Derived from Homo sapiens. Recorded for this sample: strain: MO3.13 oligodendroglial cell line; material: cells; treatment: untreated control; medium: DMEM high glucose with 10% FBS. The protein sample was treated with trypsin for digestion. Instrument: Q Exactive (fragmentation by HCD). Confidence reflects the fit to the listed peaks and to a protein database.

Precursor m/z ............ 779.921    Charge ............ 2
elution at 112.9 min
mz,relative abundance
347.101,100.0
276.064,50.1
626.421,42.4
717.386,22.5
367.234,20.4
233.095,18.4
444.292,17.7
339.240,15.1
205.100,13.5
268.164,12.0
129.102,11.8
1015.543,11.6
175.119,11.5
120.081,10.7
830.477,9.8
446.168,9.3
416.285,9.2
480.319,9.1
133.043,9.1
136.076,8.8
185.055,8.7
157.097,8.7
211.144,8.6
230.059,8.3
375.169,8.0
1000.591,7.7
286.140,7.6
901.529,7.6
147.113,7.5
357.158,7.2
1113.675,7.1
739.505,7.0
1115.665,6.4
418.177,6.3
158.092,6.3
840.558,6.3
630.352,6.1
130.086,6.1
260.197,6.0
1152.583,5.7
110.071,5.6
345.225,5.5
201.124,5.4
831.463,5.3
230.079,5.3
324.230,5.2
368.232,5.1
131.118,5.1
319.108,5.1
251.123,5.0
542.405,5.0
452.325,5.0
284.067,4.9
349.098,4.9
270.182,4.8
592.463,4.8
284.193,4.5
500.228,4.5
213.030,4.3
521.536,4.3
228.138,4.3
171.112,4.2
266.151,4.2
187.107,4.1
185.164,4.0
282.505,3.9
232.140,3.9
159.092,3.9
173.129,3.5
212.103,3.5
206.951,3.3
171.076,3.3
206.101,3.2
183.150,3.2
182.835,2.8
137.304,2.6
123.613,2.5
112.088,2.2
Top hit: C[+57.0215]DAVLC[+57.0215]TLPLGVLK (very high, 99%)
Intensity explained: 51%
Bonds covered: 10 of 13
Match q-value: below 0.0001
Protein: Lysine-specific histone demethylase 1A (KDM1A, O60341)
Location: 618-631
Species: Homo sapiens
Measured neutral mass: 1557.827 Da
Residues the ladder does not order: C1-D2, P9-L10, G11-V12
Peak identities:
129.10	y1-H2O
130.09	y1-NH3
133.04	a1
147.11	y1
260.20	y2
268.16	int PLG
270.18	int LGV
276.06	b2
286.14	int DAV
319.11	a3
324.23	int LPL
347.10	b3
357.16	int LC[+57.0215]T-H2O
367.23	int PLGV
375.17	int LC[+57.0215]T
416.29	y4
418.18	a4
446.17	b4
480.32	int PLGVL
626.42	y6
739.51	y7
840.56	y8
1000.59	y9
1113.68	y10
Another precursor seems to contribute: TMMAC[+57.0215]GGSIQTSVNALSADVLGR [z=3] - y1 175.12, y2 232.14, b2 233.10, y3 345.23, y4 444.29, y6 630.35, y7 717.39, y8 830.48